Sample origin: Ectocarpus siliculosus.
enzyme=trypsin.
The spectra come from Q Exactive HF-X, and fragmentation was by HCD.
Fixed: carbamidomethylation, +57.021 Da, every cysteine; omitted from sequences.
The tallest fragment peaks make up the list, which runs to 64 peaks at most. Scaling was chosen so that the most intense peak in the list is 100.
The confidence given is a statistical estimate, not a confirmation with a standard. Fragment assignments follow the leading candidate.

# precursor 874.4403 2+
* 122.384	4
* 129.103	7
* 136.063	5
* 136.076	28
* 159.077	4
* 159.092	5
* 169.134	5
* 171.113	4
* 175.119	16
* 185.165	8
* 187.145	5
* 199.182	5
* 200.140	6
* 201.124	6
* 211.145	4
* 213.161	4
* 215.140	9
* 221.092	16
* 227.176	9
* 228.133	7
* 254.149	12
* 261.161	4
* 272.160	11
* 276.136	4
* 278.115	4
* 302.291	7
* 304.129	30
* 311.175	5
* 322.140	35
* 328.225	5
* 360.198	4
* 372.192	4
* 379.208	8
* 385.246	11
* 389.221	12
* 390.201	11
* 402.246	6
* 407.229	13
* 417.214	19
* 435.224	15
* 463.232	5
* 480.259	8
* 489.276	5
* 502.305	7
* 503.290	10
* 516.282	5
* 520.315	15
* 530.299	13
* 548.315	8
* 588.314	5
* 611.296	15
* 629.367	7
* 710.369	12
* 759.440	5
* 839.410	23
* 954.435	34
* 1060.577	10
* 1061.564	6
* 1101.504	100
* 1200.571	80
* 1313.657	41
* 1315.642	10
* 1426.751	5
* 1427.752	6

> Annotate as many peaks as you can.
175.12 y1, 379.21 y3, 480.26 y4, 611.30 y5, 710.37 y6, 839.41 y7, 954.44 y8, 1101.50 y9, 1200.57 y10, 1313.66 y11, 1426.75 y12, 221.09 b2, 322.14 b3, 435.22 b4, 548.32 b5, 463.23 y4-17, 304.13 b3-18, 417.21 b4-18, 530.30 b5-18, 629.37 b6-18, 407.23 a4, 520.32 a5, 159.08 GT internal, 185.17 LV-28 internal, 187.15 TL-28 internal, 199.18 LL-28 internal, 213.16 LV internal, 215.14 TL internal, 227.18 LL internal, 254.15 GTL-18 internal, 272.16 GTL internal, 328.23 TLL internal, 385.25 GTLL internal, 136.08 imm Y, 1427.75 y12+i

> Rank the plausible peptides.
YGTLLVFDEVMTGFR (prob. 0.99)

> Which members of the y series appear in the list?
y1, y3, y4, y5, y6, y7, y8, y9, y10, y11 and y12.

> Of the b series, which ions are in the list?
b2, b3, b4 and b5.